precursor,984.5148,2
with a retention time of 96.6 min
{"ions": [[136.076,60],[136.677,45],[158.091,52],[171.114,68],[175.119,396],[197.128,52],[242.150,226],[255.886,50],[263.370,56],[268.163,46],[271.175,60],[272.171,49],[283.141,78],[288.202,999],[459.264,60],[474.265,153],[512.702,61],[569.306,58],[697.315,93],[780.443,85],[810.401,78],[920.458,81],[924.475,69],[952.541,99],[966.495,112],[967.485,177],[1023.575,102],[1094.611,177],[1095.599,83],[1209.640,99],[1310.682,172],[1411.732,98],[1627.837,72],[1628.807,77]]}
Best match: AGLVDTTTDAATAGAVQHLR - very high, 99%
PTMs: none
Formula: C82H138N26O30
Monoisotopic mass: 1967.0072 Da
Matched intensity: 62%
Bonds covered: 10 of 19
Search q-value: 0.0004
Protein match: Uncharacterized protein (CHLRE_12g555950v5, A0A2K3D5V4)
Species: Chlamydomonas reinhardtii
Order not shown by the fragments: A1-L3, V4-T6, T12-A13, G14-H18
Assigned peaks: 158.09 (y1-NH3); 171.11 (int(GL)); 175.12 (y1); 242.15 (b3); 271.18 (y2-NH3); 288.20 (y2); 780.44 (y7); 952.54 (y9); 1023.58 (y10); 1094.61 (y11); 1209.64 (y12); 1310.68 (y13); 1411.73 (y14)

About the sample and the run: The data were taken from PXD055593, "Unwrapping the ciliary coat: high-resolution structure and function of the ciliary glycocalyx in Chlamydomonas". Sample organism: Chlamydomonas reinhardtii. Protease: trypsin. Spectra were acquired by HCD fragmentation; the instrument was Q Exactive HF.